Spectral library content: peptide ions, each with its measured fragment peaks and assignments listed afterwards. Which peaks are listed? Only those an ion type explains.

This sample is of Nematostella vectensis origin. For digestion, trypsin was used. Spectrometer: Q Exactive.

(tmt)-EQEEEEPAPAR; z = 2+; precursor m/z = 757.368
1171.525   241 <b8>; 1155.521   166 <y10>; 1153.514   29 <b8-18>; 1143.530   77 <a8>; 1138.494   52 <y10-17>
1137.513   46 <y10-18>; 1100.488   108 <b7>; 1027.463   94 <y9>; 1009.452   19 <y9-18>; 1003.436   652 <b6>
985.425   39 <b6-18>; 975.441   160 <a6>; 898.421   132 <y8>; 874.393   406 <b5>; 846.399   110 <a5>
769.378   136 <y7>; 745.352   255 <b4>; 717.357   60 <a4>; 640.337   204 <y6>; 622.328   46 <y6-18>
616.310   197 <b3>; 588.315   82 <a3>; 511.296   999 <y5>; 494.269   102 <y5-17>; 487.269   159 <b2>
459.274   43 <a2>; 414.243   27 <y4>; 397.217   36 <y4-17>; 359.211   340 <b1>; 343.207   172 <y3>
337.185   21 <int PAPA>; 331.216   175 <a1>; 326.180   584 <y3-17>; 259.091   49 <int EE>; 241.080   36 <int EE-18>
230.169   401 <intact tag>; 229.128   83 <y2-17>; 175.118   585 <y1>; 169.096   206 <int PA>; 157.107   41 <y1-18>
141.101   105 <int PA-28>; 112.087   81 <R-17 immonium>; 102.055   94 <E immonium>
Confidence: 99%

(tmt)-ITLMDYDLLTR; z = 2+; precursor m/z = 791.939
1307.706   42 <b9>; 1240.620   367 <y10>; 1194.623   151 <b8>; 1139.572   122 <y9>; 1081.539   636 <b7>
1026.488   108 <y8>; 966.514   45 <b6>; 895.449   74 <y7>; 803.450   503 <b5>; 780.422   502 <y6>
688.423   164 <b4>; 617.359   35 <y5>; 600.334   26 <y5-17>; 557.384   200 <b3>; 539.374   38 <b3-18>
529.389   42 <a3>; 525.163   45 <int MDYD>; 502.333   923 <y4>; 461.204   28 <int TLMD>; 444.300   254 <b2>
426.290   32 <b2-18>; 416.305   29 <a2>; 394.123   63 <int DYD>; 392.180   38 <int YDL>; 389.249   63 <y3>
372.223   66 <y3-17>; 343.253   414 <b1>; 315.258   376 <a1>; 279.096   85 <int DY>; 276.165   87 <y2>
259.139   176 <y2-17>; 251.102   27 <int DY-28>; 247.074   29 <int MD>; 230.169   999 <intact tag>; 227.175   30 <int LL>
215.138   76 <int TL>; 187.143   52 <int TL-28>; 175.118   537 <y1>; 158.092   100 <y1-17>; 157.108   25 <y1-18>
136.075   208 <Y immonium>; 112.087   71 <R-17 immonium>; 104.053   30 <M immonium>
Confidence: 99%